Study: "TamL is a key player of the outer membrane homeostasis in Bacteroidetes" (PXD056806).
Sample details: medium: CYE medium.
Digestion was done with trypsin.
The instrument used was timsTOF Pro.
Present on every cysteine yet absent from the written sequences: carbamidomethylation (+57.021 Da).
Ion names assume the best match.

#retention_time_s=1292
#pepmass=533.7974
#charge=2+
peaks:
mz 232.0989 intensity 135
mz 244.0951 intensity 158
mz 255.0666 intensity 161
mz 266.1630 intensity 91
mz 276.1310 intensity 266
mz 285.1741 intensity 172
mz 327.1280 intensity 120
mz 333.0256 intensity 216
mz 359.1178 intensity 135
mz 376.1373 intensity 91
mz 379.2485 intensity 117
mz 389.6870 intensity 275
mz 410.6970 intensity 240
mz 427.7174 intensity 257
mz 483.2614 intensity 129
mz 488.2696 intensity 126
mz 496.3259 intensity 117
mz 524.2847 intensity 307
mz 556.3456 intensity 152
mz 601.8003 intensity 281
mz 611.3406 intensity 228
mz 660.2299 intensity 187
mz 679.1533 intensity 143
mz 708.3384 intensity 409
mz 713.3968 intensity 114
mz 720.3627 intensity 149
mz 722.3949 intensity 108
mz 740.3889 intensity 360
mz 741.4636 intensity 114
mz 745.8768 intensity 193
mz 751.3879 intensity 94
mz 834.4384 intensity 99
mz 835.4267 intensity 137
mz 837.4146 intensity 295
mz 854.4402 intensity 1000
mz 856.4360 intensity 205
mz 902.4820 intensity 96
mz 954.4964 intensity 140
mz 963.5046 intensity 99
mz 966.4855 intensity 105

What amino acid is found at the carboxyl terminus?
K, lysine.

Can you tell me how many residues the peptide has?
Its length is 9 residues.

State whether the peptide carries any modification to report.
Negative.

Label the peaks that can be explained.
496.3259 y4; 611.3406 y5; 740.3889 y6; 854.4402 y7; 427.7174 y7 2+; 722.3949 y6-H2O; 837.4146 y7-NH3; 902.4820 b8-H2O; 359.1178 int. NED

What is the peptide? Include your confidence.
LVNEDVIHK, high, 99%